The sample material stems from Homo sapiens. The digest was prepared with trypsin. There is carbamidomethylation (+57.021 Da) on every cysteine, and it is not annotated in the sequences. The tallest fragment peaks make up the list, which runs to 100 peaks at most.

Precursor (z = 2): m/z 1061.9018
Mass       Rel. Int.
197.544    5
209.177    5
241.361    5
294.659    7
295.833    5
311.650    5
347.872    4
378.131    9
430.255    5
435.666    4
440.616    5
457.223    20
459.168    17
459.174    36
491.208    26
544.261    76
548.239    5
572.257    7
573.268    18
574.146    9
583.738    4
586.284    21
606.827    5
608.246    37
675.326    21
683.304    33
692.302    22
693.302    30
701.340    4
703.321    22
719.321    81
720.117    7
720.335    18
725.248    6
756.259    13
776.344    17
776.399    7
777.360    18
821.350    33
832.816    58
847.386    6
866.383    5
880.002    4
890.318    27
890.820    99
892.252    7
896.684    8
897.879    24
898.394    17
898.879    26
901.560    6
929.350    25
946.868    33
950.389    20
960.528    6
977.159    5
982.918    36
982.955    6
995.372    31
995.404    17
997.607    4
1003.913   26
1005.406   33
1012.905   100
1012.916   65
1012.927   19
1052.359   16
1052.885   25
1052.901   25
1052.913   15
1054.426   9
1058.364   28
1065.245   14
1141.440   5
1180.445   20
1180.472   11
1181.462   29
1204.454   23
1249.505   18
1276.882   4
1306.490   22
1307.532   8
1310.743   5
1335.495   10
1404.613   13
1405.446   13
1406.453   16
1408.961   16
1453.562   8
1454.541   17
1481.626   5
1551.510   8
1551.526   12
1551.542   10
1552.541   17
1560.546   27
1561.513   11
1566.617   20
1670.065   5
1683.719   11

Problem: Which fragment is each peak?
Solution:
* 459.174 = b4
* 544.261 = a5
* 572.257 = b5
* 692.302 = y6
* 719.321 = b6
* 776.344 = b7
* 821.350 = y7
* 832.816 = y14^2
* 890.318 = y15^2
* 897.879 = y16-98^2
* 946.868 = y16^2
* 950.389 = y8
* 995.372 = y17-18^2
* 1012.905 = precursor-98^2
* 1052.885 = precursor-18^2
* 1058.364 = b9
* 1180.445 = y10
* 1204.454 = b11-98
* 1306.490 = y12-98
* 1453.562 = y13-98
* 1551.542 = y13
* 1552.541 = y13 iso1
* 1560.546 = b13
* 1566.617 = y14-98

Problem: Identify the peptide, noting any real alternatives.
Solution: DDIDLFGS[Phospho]DDEEESEEAK
How sure: very strong, 99%
Other contenders: none

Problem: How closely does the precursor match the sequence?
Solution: Using the theoretical m/z of 1061.8966, one obtains an error of +4.9 ppm.